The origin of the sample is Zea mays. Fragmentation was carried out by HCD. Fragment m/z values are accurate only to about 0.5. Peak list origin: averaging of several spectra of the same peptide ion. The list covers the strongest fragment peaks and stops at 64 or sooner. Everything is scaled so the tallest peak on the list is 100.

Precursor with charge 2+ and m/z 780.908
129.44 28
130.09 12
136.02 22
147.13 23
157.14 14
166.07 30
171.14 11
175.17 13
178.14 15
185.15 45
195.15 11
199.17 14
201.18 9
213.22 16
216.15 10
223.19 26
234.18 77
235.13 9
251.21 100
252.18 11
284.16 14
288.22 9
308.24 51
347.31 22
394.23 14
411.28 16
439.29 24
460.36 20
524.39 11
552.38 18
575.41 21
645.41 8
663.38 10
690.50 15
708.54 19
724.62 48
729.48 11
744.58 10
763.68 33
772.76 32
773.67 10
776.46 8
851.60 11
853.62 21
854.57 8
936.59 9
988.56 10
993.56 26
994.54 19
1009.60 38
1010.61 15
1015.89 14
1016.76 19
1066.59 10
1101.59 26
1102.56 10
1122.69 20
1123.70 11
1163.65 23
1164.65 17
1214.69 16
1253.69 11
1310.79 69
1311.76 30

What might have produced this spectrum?
1. LHGMLGVYDDILSK [99%]

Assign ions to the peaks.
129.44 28 n/a
130.09 12 n/a
136.02 22 Imm-Y
147.13 23 y1
157.14 14 n/a
166.07 30 n/a
171.14 11 n/a
175.17 13 n/a
178.14 15 n/a
185.15 45 n/a
195.15 11 n/a
199.17 14 n/a
201.18 9 n/a
213.22 16 n/a
216.15 10 n/a
223.19 26 a2
234.18 77 y2
235.13 9 n/a
251.21 100 b2
252.18 11 n/a
284.16 14 n/a
288.22 9 n/a
308.24 51 b3
347.31 22 y3
394.23 14 n/a
411.28 16 a4
439.29 24 b4
460.36 20 y4
524.39 11 a5
552.38 18 b5
575.41 21 y5
645.41 8 n/a
663.38 10 n/a
690.50 15 y6
708.54 19 b7
724.62 48 y13++
729.48 11 n/a
744.58 10 n/a
763.68 33 n/a
772.76 32 n/a
773.67 10 n/a
776.46 8 n/a
851.60 11 n/a
853.62 21 y7 or b8-H2O
854.57 8 n/a
936.59 9 n/a
988.56 10 n/a
993.56 26 n/a
994.54 19 n/a
1009.60 38 y9
1010.61 15 y9 iso1
1015.89 14 n/a
1016.76 19 n/a
1066.59 10 n/a
1101.59 26 b10
1102.56 10 b10 iso1
1122.69 20 y10
1123.70 11 y10 iso1
1163.65 23 n/a
1164.65 17 n/a
1214.69 16 b11
1253.69 11 y11
1310.79 69 y12
1311.76 30 y12 iso1